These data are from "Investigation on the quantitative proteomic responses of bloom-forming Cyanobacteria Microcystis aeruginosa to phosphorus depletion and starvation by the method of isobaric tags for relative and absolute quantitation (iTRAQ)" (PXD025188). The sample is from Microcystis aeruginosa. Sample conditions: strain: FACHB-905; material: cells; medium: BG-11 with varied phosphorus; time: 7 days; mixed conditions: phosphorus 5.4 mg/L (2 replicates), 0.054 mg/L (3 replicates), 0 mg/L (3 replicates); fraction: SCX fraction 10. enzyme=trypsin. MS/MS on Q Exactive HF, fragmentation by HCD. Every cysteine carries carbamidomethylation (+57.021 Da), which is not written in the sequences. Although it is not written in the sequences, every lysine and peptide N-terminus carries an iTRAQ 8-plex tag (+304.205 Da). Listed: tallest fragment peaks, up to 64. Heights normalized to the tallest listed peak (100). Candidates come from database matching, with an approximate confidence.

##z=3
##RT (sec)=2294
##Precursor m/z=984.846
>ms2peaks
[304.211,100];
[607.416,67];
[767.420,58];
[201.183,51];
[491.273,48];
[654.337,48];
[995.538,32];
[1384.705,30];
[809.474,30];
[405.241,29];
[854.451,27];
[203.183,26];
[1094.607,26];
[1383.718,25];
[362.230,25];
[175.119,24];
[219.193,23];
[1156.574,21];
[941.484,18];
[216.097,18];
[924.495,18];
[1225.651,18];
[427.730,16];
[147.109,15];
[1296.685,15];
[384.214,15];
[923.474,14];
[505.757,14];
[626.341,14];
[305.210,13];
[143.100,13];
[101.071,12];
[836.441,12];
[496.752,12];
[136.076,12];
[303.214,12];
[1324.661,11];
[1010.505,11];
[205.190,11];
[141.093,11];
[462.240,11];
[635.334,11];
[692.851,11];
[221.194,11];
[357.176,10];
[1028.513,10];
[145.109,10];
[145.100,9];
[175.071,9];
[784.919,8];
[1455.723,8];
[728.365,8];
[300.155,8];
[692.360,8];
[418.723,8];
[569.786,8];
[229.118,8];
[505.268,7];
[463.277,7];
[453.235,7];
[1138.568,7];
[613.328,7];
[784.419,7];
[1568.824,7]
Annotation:
101.071	imm. Q
136.076	imm. Y
175.071	int(SS)
175.119	y1
216.097	int(SQ)
229.118	int(LD)
300.155	int(LDA)
304.211	y2^2+
305.210	intact tag
357.176	int(QLD)
362.230	b1
405.241	y4^2+
463.277	a2
491.273	b2
607.416	y2
613.328	y8^2+
626.341	a3
654.337	b3
692.360	y10^2+
767.420	b4
784.419	y12^2+
784.919	y12^2+ isotope
809.474	y4
836.441	b5-H2O
854.451	b5
923.474	b6-H2O
924.495	y5
941.484	b6
995.538	y6
1010.505	b7-H2O
1028.513	b7
1094.607	y7
1138.568	b8-H2O
1156.574	b8
1225.651	y8
1296.685	y9
1383.718	y10
1455.723	b11
1568.824	b12
Likeliest peptide: GEYLSSSQLDALSAMVADSN[Deamidated]KR isolated at M+1 (probable)
Modified residues: deamidation on N20; Calculated mass: 2950.5167 Da; Cleavages seen: 19 of 21; Protein: Phycocyanin beta subunit (cpcB1, B0JHB5); Precursor neutral mass: 2951.516 Da (M+1 peak); Order not shown by the fragments: L9-D10, S19-N20